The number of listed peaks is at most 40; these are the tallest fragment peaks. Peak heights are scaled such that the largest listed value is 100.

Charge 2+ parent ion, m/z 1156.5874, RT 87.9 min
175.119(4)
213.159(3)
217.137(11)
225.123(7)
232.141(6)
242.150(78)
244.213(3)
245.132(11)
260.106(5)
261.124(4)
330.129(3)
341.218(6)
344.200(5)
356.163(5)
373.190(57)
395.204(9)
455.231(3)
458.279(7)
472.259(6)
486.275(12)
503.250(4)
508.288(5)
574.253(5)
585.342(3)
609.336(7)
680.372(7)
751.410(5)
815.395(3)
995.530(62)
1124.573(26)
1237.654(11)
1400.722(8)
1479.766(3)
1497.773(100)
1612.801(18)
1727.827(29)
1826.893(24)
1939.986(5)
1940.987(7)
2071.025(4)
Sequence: LQMIVDDPYLEPFAATIYGR (near certain)
Modifications: none
Chemical formula: C107H162N24O31S
Bonds covered: 17 of 19
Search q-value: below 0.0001
Order not fixed by the main ion series: L1-Q2, P12-F13
Matched peaks: y1 (175.119) | int IV (213.159) | int MI-CO (217.137) | b2-NH3 (225.123) | y2 (232.141) | b2 (242.150) | int MI (245.132) | int QM (260.106) | int PY (261.124) | int VDD (330.129) | int MIV (344.200) | b3-NH3 (356.163) | b3 (373.190) | y3 (395.204) | a4 (458.279) | int QMIV (472.259) | b4 (486.275) | int PYLE (503.250) | y4 (508.288) | b5 (585.342) | y5 (609.336) | y6 (680.372) | y7 (751.410) | b7 (815.395) | y9 (995.530) | y10 (1124.573) | y11 (1237.654) | y12 (1400.722) | y13-H2O (1479.766) | y13 (1497.773) | y14 (1612.801) | y15 (1727.827) | y16 (1826.893) | y17 (1939.986) | y17 M+1 (1940.987) | y18 (2071.025)

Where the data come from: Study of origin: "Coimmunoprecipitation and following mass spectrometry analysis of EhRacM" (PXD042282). Species sampled: Entamoeba histolytica HM-1:IMSS. Experimental condition: strain: HM-1:IMSS; material: trophozoites; genotype: empty vector (pEhEx-HA mock); treatment: DSP crosslinking; medium: BIS medium; extract: anti-HA co-immunoprecipitation eluate. Enzyme used for proteolysis: trypsin. Source instrument: Orbitrap Fusion Lumos.